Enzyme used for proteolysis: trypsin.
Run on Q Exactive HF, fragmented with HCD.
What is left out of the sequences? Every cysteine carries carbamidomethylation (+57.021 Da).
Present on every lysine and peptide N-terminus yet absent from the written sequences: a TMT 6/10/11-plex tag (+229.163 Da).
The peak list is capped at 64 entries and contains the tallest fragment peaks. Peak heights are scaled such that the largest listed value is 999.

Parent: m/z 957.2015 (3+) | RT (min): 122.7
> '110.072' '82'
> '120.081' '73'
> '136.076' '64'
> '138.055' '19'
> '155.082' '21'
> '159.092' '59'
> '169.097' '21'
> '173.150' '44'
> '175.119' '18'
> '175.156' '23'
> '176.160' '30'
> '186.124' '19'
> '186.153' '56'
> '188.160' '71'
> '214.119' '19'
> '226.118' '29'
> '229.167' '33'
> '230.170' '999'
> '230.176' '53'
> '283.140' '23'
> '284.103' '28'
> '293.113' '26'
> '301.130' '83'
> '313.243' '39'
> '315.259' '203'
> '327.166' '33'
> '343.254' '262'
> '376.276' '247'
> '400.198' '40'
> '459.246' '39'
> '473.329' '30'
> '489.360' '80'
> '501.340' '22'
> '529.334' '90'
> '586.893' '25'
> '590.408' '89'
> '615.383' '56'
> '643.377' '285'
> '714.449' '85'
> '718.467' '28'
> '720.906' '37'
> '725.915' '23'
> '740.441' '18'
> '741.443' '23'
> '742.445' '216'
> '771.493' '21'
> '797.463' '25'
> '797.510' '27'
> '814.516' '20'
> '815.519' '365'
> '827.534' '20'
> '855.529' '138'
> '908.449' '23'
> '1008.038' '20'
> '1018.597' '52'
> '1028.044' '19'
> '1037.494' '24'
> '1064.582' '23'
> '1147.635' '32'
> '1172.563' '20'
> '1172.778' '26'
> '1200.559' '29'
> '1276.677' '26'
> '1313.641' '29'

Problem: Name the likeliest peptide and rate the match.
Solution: IWNVIYEENCFKPQTIK
Confidence: 99%

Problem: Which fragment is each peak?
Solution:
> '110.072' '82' ?
> '120.081' '73' immonium F
> '136.076' '64' immonium Y
> '138.055' '19' ?
> '155.082' '21' ?
> '159.092' '59' immonium W
> '169.097' '21' ?
> '173.150' '44' ?
> '175.119' '18' ?
> '175.156' '23' ?
> '176.160' '30' ?
> '186.124' '19' internal-NV-CO
> '186.153' '56' ?
> '188.160' '71' ?
> '214.119' '19' internal-NV
> '226.118' '29' internal-PQ
> '229.167' '33' ?
> '230.170' '999' intact tag
> '230.176' '53' ?
> '283.140' '23' ?
> '284.103' '28' ?
> '293.113' '26' internal-YE
> '301.130' '83' internal-WN
> '313.243' '39' ?
> '315.259' '203' a1
> '327.166' '33' internal-PQT
> '343.254' '262' b1
> '376.276' '247' y1
> '400.198' '40' internal-WNV
> '459.246' '39' ?
> '473.329' '30' ?
> '489.360' '80' y2
> '501.340' '22' a2
> '529.334' '90' b2
> '586.893' '25' y6++
> '590.408' '89' y3
> '615.383' '56' a3
> '643.377' '285' b3
> '714.449' '85' a4
> '718.467' '28' y4
> '720.906' '37' ?
> '725.915' '23' ?
> '740.441' '18' y8++
> '741.443' '23' ?
> '742.445' '216' b4
> '771.493' '21' ?
> '797.463' '25' y9++
> '797.510' '27' y5-H2O
> '814.516' '20' ?
> '815.519' '365' y5
> '827.534' '20' a5
> '855.529' '138' b5
> '908.449' '23' ?
> '1008.038' '20' y12++
> '1018.597' '52' b6
> '1028.044' '19' b12++
> '1037.494' '24' ?
> '1064.582' '23' y13++
> '1147.635' '32' b7
> '1172.563' '20' ?
> '1172.778' '26' y6
> '1200.559' '29' ?
> '1276.677' '26' b8
> '1313.641' '29' ?

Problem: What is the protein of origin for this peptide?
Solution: ERO1-like protein alpha (ERO1A, Q96HE7), residues 199 to 215.

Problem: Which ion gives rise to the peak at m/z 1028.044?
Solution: mz=1028.044; ion=b12++; description=the first 12 residues (IWNVIYEENCFK), charge 2+

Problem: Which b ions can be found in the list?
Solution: b1, b2, b3, b4, b5, b6, b7, b8 and b12.

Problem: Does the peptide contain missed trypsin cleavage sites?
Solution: None.